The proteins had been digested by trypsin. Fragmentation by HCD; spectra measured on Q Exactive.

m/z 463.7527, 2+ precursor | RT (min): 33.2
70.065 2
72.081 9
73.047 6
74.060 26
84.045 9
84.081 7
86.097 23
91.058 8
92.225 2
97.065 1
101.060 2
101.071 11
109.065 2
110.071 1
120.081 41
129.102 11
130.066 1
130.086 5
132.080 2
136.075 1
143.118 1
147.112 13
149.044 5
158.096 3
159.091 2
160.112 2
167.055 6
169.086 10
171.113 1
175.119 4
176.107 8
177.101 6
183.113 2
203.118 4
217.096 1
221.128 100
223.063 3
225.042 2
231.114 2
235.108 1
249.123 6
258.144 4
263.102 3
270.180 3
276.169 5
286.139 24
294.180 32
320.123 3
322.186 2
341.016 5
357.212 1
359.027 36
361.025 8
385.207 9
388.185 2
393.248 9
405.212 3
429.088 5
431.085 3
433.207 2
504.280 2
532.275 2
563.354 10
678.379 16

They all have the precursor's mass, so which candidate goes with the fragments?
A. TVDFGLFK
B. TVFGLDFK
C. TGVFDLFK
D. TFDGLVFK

Which one? D, TFDGLVFK.

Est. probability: 0.99
What each peak is: y1 = 147.112 | y2 = 294.180 | y3 = 393.248 | y5 = 563.354 | y6 = 678.379 | b2 = 249.123 | y1-H2O = 129.102 | y1-NH3 = 130.086 | y2-H2O = 276.169 | b2-H2O = 231.114 | a1 = 74.060 | a2 = 221.128 | internal GL-CO = 143.118 | internal GL = 171.113 | internal FD-CO = 235.108 | internal FD = 263.102 | internal GLV = 270.180 | internal DGL = 286.139 | internal FDG = 320.123 | internal DGLV = 385.207 | internal FDGL = 433.207 | V immonium = 72.081 | K-NH3 immonium = 84.081 | L/I immonium = 86.097 | F immonium = 120.081